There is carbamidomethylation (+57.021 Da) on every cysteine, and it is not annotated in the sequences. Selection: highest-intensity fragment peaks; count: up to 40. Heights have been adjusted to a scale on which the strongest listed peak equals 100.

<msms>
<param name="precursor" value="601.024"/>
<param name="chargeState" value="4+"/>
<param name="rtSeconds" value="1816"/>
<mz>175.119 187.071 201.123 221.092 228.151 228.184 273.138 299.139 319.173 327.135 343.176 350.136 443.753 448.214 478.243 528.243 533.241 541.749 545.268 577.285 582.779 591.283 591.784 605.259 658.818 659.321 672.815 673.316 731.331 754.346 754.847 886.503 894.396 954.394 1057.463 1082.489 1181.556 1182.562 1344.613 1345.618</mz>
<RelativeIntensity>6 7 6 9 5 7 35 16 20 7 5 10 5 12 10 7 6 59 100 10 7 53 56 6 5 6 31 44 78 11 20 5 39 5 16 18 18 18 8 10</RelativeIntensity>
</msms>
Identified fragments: 175.119 y1+ +R; 319.173 y3+ +GS; 448.214 y4+ +E; 545.268 y5+ +P; 273.138 y5++; 731.331 y7+ +GE; 894.396 y8+ +Y; 1057.463 y9+ +Y; 478.243 b4+; 1082.489 b10+; 541.749 b10++; 1181.556 b11+ +V; 591.283 b11++; 1344.613 b12+ +Y; 672.815 b12++; 754.346 b13++ +Y; 528.243 y5-NH3+; 533.241 b10-NH3++; 187.071 GE internal; 221.092 YG internal; 299.139 YY-CO internal; 327.135 YY internal; 350.136 SFD internal; 605.259 PASSFD internal; 591.784 b11++ isotope; 673.316 b12++ isotope; 754.847 b13++ isotope; 1182.562 b11+ isotope; 1345.618 b12+ isotope
Top candidate: KPDHPASSFDVYYYGEPEGSR
Probability: 99%
Order not shown by the fragments: K1-H4, P5-D10, G15-E16, G19-S20

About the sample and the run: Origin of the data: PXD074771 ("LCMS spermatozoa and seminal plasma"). Species sampled: Equus caballus. Conditions of this sample: material: spermatozoa (semen pellet). Protease: trypsin. The instrument was Q Exactive HF, and the fragmentation method was HCD.